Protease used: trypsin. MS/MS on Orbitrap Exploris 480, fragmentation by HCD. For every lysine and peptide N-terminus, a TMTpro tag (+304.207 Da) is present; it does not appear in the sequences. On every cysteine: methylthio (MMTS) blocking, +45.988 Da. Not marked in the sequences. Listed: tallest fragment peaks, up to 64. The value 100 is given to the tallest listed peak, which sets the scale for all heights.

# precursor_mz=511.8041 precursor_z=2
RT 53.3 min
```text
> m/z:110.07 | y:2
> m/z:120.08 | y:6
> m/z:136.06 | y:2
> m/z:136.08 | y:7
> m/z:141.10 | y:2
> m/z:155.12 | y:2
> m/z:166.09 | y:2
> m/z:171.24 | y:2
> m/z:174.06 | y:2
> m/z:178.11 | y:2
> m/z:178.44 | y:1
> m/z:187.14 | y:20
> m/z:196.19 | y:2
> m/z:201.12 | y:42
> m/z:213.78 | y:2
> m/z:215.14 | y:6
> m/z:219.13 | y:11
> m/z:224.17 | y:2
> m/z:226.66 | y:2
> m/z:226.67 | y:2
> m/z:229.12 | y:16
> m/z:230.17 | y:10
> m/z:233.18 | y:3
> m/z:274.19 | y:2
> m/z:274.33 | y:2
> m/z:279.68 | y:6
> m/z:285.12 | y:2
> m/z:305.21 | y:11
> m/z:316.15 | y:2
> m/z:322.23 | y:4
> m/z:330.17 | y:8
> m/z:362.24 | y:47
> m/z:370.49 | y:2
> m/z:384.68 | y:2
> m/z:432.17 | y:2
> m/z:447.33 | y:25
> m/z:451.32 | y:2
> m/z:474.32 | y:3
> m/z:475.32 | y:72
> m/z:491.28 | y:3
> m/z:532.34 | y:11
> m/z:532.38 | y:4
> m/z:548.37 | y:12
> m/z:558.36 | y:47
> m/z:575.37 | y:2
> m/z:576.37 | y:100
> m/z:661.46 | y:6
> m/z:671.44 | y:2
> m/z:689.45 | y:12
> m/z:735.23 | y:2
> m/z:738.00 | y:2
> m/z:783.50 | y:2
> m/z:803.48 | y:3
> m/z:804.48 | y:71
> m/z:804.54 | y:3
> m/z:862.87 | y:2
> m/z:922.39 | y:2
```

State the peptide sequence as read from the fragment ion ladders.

Precursor m/z = 511.8041, charge = 2+, neutral mass = 1021.594 Da.

For the b series, read from the N-terminus and start from a proton (1.007):
b1 362.24: +361.23 = G with the terminal +304.21
b2 475.32: +113.08 = L/I
b3 576.37: +101.05 = T
b4 689.45: +113.08 = L/I
b5 804.48: +115.03 = D
Last b ion to whole peptide (MH+, less water): 200.11 = a gap that fits L/I + S, or T + V (order open)

Together the steps give GLTLD<200.11>, with each open stretch written as its mass. L = Leu or Ile.

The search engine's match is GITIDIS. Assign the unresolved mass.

200.11 Da is IS, whose residues add up to 200.116.
The peptide's calculated mass is 1021.598 Da.

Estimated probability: 90%
Identified fragments: 219.13 -> y2; 362.24 -> b1; 475.32 -> b2; 576.37 -> b3; 689.45 -> b4; 804.48 -> b5; 201.12 -> y2-H2O; 316.15 -> y3-H2O; 558.36 -> b3-H2O; 671.44 -> b4-H2O; 447.33 -> a2; 548.37 -> a3; 661.46 -> a4; 187.14 -> int(IT-CO); 215.14 -> int(IT); 229.12 -> int(ID); 330.17 -> int(TID); 305.21 -> tag ion